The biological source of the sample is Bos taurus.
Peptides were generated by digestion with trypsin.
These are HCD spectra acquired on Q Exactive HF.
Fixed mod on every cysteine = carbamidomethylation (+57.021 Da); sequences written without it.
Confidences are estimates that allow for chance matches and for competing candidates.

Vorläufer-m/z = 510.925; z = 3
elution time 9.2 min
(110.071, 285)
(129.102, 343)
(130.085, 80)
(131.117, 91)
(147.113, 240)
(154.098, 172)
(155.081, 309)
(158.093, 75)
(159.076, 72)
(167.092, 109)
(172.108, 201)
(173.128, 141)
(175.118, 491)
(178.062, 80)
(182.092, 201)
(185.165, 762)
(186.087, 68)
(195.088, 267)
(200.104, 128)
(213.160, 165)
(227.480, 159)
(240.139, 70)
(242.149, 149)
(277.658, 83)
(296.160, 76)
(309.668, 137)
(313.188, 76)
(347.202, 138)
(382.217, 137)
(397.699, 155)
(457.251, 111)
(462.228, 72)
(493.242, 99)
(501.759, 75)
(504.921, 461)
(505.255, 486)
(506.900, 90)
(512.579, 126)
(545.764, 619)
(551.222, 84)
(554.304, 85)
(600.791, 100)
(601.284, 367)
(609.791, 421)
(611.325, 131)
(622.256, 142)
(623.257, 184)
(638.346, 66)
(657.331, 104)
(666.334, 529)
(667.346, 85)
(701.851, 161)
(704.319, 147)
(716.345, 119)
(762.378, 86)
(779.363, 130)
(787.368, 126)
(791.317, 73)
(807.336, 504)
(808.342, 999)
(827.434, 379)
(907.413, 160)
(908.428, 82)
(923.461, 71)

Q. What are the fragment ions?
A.
m/z 545.76: y10^2
m/z 666.33: y12^2
m/z 175.12: y1
m/z 505.26: parent-18^3 isotope
m/z 504.92: parent-18^3
m/z 609.79: y11^2
m/z 601.28: y11-17^2
m/z 172.11: a2
m/z 182.09: b2-18
m/z 701.85: y13^2
m/z 347.20: y3
m/z 309.67: y5^2
m/z 200.10: b2
m/z 787.37: y7-17
m/z 657.33: y12-18^2
m/z 600.79: y11-18^2
m/z 313.19: b3
m/z 296.16: b3-17
m/z 158.09: y1-17
m/z 462.23: y4

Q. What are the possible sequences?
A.
1. QALQASQADRDTAR 99%

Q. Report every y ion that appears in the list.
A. y1, y3, y4, y5, y10, y11, y12 and y13.

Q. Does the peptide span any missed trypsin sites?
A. Yes; the enzyme missed 1, after R10.

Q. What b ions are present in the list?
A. b2 and b3.